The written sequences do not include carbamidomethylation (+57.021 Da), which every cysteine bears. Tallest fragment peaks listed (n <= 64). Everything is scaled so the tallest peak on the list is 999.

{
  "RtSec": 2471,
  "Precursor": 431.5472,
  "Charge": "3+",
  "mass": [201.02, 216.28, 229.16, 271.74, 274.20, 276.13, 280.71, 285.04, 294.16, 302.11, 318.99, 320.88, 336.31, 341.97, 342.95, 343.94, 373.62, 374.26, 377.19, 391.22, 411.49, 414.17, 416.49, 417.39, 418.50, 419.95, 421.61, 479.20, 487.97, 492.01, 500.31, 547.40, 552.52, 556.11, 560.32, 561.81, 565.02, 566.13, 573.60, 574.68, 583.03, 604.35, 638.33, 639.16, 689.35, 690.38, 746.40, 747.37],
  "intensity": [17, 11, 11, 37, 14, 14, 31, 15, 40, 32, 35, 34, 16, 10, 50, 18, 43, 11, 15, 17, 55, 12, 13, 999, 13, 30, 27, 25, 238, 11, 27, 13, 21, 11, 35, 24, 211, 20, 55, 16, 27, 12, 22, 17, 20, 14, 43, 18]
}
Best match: FK[Carbamyl]DLGEEHFK
Certainty: 0.85
Could also be: something unlisted (confidence 0.15)
Calculated monoisotopic mass: 1291.6197 Da
Precursor mass error: +0.1 ppm
Intensity explained: 28%
Cleavages seen: 5 of 9
Protein match: Albumin (ALB, P02769)
Location: 35-44
Protein's organism: Bos taurus
Order not fixed by the main ion series: F1-K2, D3-L4, E7-H8, F9-K10
Identified fragments:
mz,ion
294.16,y2 +FK
560.32,y4 +EH
280.71,y4++
689.35,y5 +E
746.40,y6 +G
373.62,y6++
487.97,y8++ +DL
500.31,b8++
565.02,b9-H2O++ or y9-NH3++
747.37,y6 iso1

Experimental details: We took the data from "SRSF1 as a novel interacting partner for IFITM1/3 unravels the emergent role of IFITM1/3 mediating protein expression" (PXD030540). Biological source: Homo sapiens. The sample: strain: SiHa; material: cell lysate streptavidin pull-down eluate; time: 24 h after transfection; extract: streptavidin affinity purification; silac mix: SBP-IFITM1 pull-down vs SBP-empty vector pull-down. Proteins were subjected to digestion with trypsin. Spectra were recorded on LTQ Orbitrap Elite using CID fragmentation. MS2 resolution: low (0.5 m/z tolerance).